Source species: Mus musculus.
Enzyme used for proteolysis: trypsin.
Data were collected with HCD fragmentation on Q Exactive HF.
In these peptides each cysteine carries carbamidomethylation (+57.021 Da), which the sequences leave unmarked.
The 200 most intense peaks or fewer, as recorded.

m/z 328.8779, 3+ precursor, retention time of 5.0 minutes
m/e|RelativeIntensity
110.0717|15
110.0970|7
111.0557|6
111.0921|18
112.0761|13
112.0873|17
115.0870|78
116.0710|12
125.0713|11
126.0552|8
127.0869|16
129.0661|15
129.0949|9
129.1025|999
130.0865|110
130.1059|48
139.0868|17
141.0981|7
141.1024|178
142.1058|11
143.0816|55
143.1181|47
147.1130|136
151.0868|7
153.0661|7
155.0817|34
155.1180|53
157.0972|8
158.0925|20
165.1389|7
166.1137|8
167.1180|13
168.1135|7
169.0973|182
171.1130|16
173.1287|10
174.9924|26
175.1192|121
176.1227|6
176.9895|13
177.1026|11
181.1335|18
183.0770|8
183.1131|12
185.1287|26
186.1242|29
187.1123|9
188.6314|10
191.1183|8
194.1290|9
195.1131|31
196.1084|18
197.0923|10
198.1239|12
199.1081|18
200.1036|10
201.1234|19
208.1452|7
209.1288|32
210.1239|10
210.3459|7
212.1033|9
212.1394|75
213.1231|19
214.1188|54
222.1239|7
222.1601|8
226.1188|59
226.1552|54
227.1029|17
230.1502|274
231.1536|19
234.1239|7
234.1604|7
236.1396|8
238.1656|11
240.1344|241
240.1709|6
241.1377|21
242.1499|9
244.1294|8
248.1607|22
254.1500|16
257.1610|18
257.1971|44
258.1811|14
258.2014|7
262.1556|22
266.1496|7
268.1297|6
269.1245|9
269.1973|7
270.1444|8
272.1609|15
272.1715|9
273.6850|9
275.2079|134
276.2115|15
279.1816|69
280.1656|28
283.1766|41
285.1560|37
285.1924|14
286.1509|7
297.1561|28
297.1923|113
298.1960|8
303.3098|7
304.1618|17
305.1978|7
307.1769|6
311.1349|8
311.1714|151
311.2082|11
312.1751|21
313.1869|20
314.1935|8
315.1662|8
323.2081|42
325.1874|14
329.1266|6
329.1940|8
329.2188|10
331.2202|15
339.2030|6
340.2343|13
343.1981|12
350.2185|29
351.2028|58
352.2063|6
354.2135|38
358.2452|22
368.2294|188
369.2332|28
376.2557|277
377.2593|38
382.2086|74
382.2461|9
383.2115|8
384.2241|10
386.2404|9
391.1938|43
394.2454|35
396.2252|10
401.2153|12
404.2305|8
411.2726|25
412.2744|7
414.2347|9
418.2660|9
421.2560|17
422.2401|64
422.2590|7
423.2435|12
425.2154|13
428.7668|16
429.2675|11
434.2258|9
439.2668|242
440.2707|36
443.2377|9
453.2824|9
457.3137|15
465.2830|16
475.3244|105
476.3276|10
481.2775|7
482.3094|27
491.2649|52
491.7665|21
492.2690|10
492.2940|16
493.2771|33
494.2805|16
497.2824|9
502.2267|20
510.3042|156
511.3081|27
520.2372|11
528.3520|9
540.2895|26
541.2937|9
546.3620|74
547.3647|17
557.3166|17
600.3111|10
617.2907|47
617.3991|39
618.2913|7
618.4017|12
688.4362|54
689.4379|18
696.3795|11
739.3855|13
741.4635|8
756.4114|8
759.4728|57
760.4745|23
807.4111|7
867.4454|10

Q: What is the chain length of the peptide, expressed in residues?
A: The peptide is 10 residues long.

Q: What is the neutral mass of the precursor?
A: M = (m/z − 1.00728) × 3 = 983.612 Da.

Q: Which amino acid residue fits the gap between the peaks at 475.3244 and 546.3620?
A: The separation is 71.0376, consistent with alanine (A) at residue mass 71.0371.

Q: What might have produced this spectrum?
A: KPAAAAVTKK 99%

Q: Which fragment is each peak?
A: 129.10: y1-H2O | 130.09: y1-NH3 | 130.11: y1-H2O M+1 | 147.11: y1 | 188.63: y3++ | 208.15: b2-H2O | 209.13: b2-NH3 | 214.12: internal AAA | 226.16: b2 | 230.15: y7+++ | 238.17: y4++ | 240.13: internal PAA | 241.14: internal PAA M+1 | 242.15: internal AAV | 254.15: internal AVT-H2O | 257.20: y2-H2O | 258.18: y2-NH3 | 258.20: y2-H2O M+1 | 269.20: a3 | 272.16: internal AVT | 273.69: y5++ | 275.21: y2 | 276.21: y2 M+1 | 279.18: b3-H2O | 280.17: b3-NH3 | 285.16: internal AAAA | 297.19: b3 | 298.20: b3 M+1 | 311.17: internal PAAA | 311.21: internal VTK-H2O | 312.18: internal PAAA M+1 | 313.19: internal AAAV | 314.19: internal AAAV M+1 | 329.22: internal VTK | 340.23: a4 | 343.20: internal AAVT | 350.22: b4-H2O | 351.20: b4-NH3 | 352.21: b4-NH3 M+1 | 358.25: y3-H2O | 368.23: b4 | 369.23: b4 M+1 | 376.26: y3 | 377.26: y3 M+1 | 382.21: internal PAAAA | 383.21: internal PAAAA M+1 | 411.27: a5 | 412.27: a5 M+1 | 421.26: b5-H2O | 422.24: b5-NH3 | 422.26: b5-H2O M+1 | 423.24: b5-NH3 M+1 | 428.77: y9++ | 429.27: y9++ M+1 | 439.27: b5 | 440.27: b5 M+1 | 457.31: y4-H2O | 475.32: y4 | 476.33: y4 M+1 | 481.28: internal PAAAAV | 482.31: a6 | 492.29: b6-H2O | 493.28: b6-NH3 | 494.28: b6-NH3 M+1 | 510.30: b6 | 511.31: b6 M+1 | 528.35: y5-H2O | 546.36: y5 | 547.36: y5 M+1 | 617.40: y6 | 618.40: y6 M+1 | 688.44: y7 | 689.44: y7 M+1 | 741.46: y8-H2O | 759.47: y8 | 760.47: y8 M+1